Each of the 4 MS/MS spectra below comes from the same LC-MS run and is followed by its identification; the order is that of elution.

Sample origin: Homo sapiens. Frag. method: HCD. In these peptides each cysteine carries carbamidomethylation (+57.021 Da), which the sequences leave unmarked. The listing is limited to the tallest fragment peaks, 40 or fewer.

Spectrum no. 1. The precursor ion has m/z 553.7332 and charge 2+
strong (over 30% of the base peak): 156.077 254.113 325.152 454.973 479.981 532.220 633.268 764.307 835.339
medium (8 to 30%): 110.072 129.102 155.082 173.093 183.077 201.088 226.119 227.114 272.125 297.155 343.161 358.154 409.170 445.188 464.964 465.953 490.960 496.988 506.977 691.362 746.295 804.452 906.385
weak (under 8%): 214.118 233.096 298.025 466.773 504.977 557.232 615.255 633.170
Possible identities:
#1 EAAAMTSSMAH, 99%
PTMs: none | Molecular formula: C43H71N13O17S2 | Intensity explained: 65% | Neutral mass: 1105.452 Da | Order not shown by the fragments: E1-A2
Marked peaks: 633.268: y6, 325.152: b4-H2O, 764.307: y7, 156.077: y1, 532.220: y5, 254.113: b3-H2O, 835.339: y8, 906.385: y9, 227.114: y2, 201.088: b2, 173.093: a2, 272.125: b3, 445.188: y4, 183.077: b2-H2O, 110.072: immonium H, 343.161: b4, 358.154: y3, 746.295: y7-H2O, 409.170: y8-H2O++, 233.096: int. MT, 615.255: y6-H2O, 214.118: int. AAA

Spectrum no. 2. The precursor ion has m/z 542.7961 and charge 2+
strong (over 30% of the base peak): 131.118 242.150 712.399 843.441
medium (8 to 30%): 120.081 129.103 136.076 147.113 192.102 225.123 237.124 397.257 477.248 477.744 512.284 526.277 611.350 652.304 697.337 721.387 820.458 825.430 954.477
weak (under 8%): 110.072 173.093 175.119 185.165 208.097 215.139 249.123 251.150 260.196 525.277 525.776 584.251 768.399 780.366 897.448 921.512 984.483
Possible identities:
#1 LQMTVDHLK, 99%
PTMs: none | Molecular formula: C47H81N13O14S | Intensity explained: 60% | Neutral mass: 1083.578 Da | Order not shown by the fragments: L1-Q2
Marked peaks: 843.441: y7, 242.150: b2, 712.399: y6, 477.744: y8-NH3++, 225.123: b2-NH3, 397.257: y3, 512.284: y4, 954.477: y8-NH3, 825.430: y7-H2O, 477.248: y8-H2O++, 611.350: y5, 129.103: y1-H2O, 147.113: y1, 260.196: y2, 110.072: immonium H, 251.150: int. HL

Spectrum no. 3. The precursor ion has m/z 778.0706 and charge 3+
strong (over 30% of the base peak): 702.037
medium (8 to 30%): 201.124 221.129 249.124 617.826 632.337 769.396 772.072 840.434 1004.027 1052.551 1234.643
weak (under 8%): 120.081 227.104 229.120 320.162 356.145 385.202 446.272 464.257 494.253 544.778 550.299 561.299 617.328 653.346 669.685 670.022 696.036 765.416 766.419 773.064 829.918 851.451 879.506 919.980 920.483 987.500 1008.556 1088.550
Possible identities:
#1 EVPPAHGSALLTATFAHADSALR, 99%
PTMs: none | Molecular formula: C103H162N30O32 | Intensity explained: 66% | Neutral mass: 2331.190 Da | Order not shown by the fragments: E1-V2, P4-A5, G7-A13, S20-R23
Marked peaks: 702.037: y21+++, 769.396: y7, 772.072: precursor-H2O+++, 632.337: y6, 840.434: y8, 1052.551: y21++, 1004.027: y20++, 201.124: a2, 987.500: y9, 385.202: y7++, 446.272: y4, 670.022: y20+++ 13C, 1088.550: y10, 920.483: y18++ 13C, 320.162: int. ATF, 851.451: y17++, 669.685: y20+++, 120.081: immonium F, 561.299: y5, 919.980: y18++, 229.120: b2, 544.778: y10++

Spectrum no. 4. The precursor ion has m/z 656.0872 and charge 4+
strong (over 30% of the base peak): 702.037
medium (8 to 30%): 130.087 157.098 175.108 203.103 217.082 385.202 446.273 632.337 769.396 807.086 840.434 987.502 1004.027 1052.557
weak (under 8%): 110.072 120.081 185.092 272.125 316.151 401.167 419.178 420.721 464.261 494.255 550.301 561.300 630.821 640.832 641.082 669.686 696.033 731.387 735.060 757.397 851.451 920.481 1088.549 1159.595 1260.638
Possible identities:
#1 TTSEVPPAHGSALLTATFAHADSALR, 99%
PTMs: none | Molecular formula: C114H181N33O38 | Intensity explained: 84% | Neutral mass: 2620.320 Da | Order not shown by the fragments: S3-E4, P7-H9, G10-L14, S23-R26
Marked peaks: 702.037: y21+++, 175.108: a2, 203.103: b2, 769.396: y7, 632.337: y6, 217.082: int. SE, 807.086: y24+++, 840.434: y8, 385.202: y7++, 1052.557: y21++, 1004.027: y20++, 446.273: y4, 987.502: y9, 110.072: immonium H, 185.092: b2-H2O, 1088.549: y10, 735.060: y22+++, 561.300: y5, 851.451: y17++, 419.178: b4, 272.125: b3-H2O, 669.686: y20+++, 316.151: int. SEV, 401.167: b4-H2O, 1260.638: y12, 1159.595: y11, 120.081: immonium F, 630.821: y12++, 420.721: y8++, 494.255: y9++